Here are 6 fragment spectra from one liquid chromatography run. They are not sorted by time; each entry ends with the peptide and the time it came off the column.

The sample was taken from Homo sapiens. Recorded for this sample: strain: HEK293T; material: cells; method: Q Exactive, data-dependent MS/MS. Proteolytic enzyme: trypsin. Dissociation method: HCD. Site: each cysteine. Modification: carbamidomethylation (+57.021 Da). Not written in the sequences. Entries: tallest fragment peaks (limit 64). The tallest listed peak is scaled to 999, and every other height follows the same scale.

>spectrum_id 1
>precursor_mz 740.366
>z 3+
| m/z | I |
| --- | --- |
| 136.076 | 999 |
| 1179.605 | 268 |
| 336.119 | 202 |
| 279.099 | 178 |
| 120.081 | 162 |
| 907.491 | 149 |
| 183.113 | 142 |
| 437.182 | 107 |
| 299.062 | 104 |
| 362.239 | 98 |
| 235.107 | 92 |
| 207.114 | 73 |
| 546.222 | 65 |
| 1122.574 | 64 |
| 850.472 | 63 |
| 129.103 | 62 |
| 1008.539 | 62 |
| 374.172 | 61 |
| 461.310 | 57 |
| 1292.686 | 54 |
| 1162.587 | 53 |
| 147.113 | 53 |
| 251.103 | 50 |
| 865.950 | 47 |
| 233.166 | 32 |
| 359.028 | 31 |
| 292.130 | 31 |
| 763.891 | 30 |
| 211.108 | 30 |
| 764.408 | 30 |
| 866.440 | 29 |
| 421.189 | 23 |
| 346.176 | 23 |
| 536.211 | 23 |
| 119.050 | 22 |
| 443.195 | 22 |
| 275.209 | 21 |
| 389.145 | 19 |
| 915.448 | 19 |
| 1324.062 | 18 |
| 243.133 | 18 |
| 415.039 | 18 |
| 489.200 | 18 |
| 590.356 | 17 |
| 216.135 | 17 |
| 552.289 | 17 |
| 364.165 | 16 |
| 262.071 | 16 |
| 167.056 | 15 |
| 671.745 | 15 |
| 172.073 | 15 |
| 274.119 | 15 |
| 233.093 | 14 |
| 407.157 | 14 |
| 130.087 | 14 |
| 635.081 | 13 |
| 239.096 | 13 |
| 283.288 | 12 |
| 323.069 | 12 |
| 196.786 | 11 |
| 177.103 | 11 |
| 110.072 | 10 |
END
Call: (pyro)-QVYDGFSFIGNTGPYEVSKK (fairly high)
Ions assigned: 120.081 is imm. F; 129.103 is y1-H2O; 130.087 is y1-NH3; 136.076 is imm. Y; 147.113 is y1; 172.073 is int. GN; 183.113 is a2; 207.114 is int. FS-CO; 211.108 is b2; 216.135 is int. SK; 235.107 is int. FS; 251.103 is int. YD-CO; 274.119 is int. GFS-H2O; 275.209 is y2; 279.099 is int. YD; 292.130 is int. GFS; 336.119 is int. YDG; 346.176 is a3; 362.239 is y3; 374.172 is b3; 407.157 is int. DGFS; 461.310 is y4; 489.200 is b4; 546.222 is b5; 590.356 is y5; 763.891 is y14(2+); 850.472 is y7; 865.950 is y16(2+); 907.491 is y8; 1008.539 is y9; 1122.574 is y10; 1162.587 is y11-NH3; 1179.605 is y11; 1292.686 is y12
Eluted at 204.9 min

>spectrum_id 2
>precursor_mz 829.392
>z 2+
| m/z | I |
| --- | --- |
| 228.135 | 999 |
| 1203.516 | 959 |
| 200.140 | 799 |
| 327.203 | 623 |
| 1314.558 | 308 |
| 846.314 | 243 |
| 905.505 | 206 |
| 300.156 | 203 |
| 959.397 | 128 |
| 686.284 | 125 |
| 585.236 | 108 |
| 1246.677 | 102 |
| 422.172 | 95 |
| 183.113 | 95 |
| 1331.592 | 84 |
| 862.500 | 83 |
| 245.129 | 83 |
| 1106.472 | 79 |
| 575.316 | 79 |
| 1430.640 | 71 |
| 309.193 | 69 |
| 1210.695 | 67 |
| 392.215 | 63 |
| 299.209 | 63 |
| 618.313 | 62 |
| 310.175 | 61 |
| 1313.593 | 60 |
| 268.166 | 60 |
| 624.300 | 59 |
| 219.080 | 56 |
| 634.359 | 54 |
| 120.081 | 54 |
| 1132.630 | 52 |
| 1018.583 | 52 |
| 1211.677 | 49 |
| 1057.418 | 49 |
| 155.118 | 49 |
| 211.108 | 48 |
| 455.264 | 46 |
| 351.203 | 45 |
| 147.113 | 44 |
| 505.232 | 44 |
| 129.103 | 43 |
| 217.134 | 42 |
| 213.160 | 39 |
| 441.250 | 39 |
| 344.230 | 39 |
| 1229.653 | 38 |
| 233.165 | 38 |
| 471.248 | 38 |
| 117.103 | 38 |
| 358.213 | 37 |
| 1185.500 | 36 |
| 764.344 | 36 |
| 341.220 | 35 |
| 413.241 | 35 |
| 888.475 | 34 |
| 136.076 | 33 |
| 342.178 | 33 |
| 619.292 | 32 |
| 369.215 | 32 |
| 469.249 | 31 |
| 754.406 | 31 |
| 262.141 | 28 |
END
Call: NLVQPFICTYCDK (high)
Ions assigned: 120.081 is imm. F; 129.103 is y1-H2O; 136.076 is imm. Y; 147.113 is y1; 200.140 is a2; 211.108 is b2-NH3; 213.160 is int. LV; 217.134 is int. PF-CO; 228.135 is b2; 245.129 is int. PF; 262.141 is y2; 299.209 is a3; 309.193 is b3-H2O; 310.175 is b3-NH3; 327.203 is b3; 341.220 is int. LVQ; 358.213 is int. PFI; 422.172 is y3; 455.264 is b4; 585.236 is y4; 619.292 is int. PFICT; 686.284 is y5; 846.314 is y6; 959.397 is y7; 1106.472 is y8; 1185.500 is y9-H2O; 1203.516 is y9; 1314.558 is y10-NH3; 1331.592 is y10; 1430.640 is y11
Eluted at 170.0 min

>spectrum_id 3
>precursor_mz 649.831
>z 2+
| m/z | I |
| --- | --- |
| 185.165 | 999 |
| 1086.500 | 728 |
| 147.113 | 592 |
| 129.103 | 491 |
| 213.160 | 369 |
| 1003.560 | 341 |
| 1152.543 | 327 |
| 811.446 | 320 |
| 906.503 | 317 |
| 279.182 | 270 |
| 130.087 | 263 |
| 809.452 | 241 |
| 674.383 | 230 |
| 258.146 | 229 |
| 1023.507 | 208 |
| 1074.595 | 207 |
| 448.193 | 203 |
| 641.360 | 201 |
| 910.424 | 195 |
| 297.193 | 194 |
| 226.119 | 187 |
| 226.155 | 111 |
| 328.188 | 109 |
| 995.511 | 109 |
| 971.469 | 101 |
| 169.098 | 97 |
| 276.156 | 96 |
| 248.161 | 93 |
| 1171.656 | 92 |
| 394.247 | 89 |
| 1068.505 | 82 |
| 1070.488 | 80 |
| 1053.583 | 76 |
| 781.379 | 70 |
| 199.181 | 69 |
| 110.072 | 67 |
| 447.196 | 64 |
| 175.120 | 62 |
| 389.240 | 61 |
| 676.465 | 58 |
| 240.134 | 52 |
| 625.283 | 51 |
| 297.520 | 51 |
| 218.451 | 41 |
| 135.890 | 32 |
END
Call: LVDCHRELEK (high)
Ions assigned: 110.072 is imm. H; 129.103 is y1-H2O; 130.087 is y1-NH3; 147.113 is y1; 185.165 is a2; 213.160 is b2; 258.146 is y2-H2O; 276.156 is y2; 328.188 is b3; 389.240 is y3; 447.196 is b7-NH3(2+); 625.283 is b5; 674.383 is y5; 781.379 is b6; 811.446 is y6; 910.424 is b7; 971.469 is y7; 995.511 is a8; 1023.507 is b8; 1086.500 is y8; 1152.543 is b9
Eluted at 34.5 min

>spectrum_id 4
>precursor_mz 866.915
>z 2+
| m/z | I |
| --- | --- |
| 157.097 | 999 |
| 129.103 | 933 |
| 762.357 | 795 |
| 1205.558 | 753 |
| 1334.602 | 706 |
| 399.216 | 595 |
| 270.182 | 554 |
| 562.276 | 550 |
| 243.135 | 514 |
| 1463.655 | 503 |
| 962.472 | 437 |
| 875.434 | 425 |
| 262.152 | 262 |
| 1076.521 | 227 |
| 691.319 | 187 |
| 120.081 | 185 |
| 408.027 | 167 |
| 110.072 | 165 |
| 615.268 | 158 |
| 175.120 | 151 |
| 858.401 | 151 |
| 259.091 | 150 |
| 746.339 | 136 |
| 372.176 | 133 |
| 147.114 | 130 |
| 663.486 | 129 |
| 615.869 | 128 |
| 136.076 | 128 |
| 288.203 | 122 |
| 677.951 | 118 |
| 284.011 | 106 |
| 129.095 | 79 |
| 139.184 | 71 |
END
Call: (carb)-ILEEENSLAEYHSR (high)
Ions assigned: 110.072 is imm. H; 129.103 is a1; 136.076 is imm. Y; 157.097 is b1; 175.120 is y1; 243.135 is int. LE; 262.152 is y2; 270.182 is b2; 372.176 is int. LEE; 399.216 is y3; 562.276 is y4; 691.319 is y5; 762.357 is y6; 858.401 is b7; 875.434 is y7; 962.472 is y8; 1076.521 is y9; 1205.558 is y10; 1334.602 is b11; 1463.655 is y12
Eluted at 169.6 min

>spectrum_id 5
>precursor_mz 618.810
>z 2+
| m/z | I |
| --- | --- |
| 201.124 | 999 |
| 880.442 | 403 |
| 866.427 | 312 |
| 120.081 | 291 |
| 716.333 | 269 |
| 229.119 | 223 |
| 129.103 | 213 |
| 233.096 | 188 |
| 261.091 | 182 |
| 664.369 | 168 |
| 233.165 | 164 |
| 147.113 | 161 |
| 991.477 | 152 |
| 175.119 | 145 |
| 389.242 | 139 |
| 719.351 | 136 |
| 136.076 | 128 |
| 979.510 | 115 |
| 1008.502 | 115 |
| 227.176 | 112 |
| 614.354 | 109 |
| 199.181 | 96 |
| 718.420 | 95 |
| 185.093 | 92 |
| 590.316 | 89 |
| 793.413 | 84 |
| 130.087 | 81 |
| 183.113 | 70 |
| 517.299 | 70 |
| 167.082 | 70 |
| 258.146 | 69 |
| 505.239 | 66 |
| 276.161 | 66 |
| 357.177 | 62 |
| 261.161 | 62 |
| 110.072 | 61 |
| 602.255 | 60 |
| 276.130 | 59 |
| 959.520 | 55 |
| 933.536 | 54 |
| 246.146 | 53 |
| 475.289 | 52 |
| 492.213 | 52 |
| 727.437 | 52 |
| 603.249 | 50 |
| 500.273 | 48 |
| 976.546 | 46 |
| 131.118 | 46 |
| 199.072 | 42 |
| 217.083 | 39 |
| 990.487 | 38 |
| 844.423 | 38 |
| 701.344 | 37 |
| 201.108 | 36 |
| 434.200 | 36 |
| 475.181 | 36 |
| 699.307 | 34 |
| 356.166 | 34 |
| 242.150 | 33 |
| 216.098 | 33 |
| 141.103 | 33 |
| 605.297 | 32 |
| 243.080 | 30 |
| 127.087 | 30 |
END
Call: DLQSEFQLEK (high)
Ions assigned: 120.081 is imm. F; 129.103 is y1-H2O; 130.087 is y1-NH3; 147.113 is y1; 199.072 is int. SE-H2O; 201.124 is a2; 216.098 is int. QS; 217.083 is int. SE; 229.119 is b2; 242.150 is int. LQ; 258.146 is y2-H2O; 357.177 is b3; 389.242 is y3; 492.213 is int. QSEF; 500.273 is y4-NH3; 517.299 is y4; 664.369 is y5; 793.413 is y6; 880.442 is y7; 990.487 is y8-H2O; 991.477 is y8-NH3; 1008.502 is y8
Eluted at 140.8 min

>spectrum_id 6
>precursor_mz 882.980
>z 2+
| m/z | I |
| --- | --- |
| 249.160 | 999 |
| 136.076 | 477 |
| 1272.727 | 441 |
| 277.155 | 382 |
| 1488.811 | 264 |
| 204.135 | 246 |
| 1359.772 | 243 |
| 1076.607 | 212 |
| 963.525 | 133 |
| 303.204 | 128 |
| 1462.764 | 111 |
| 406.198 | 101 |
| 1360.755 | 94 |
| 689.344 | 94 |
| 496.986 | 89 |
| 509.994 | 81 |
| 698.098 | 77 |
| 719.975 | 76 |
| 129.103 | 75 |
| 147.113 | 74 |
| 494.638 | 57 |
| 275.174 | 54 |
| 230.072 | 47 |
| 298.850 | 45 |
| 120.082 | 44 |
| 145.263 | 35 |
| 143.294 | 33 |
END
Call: YIESPVLFLREDVGK (high)
Ions assigned: 120.082 is imm. F; 129.103 is y1-H2O; 136.076 is imm. Y; 147.113 is y1; 204.135 is y2; 249.160 is a2; 277.155 is b2; 303.204 is y3; 406.198 is b3; 689.344 is b6; 963.525 is y8; 1076.607 is y9; 1272.727 is y11; 1359.772 is y12; 1462.764 is b12; 1488.811 is y13
Eluted at 201.1 min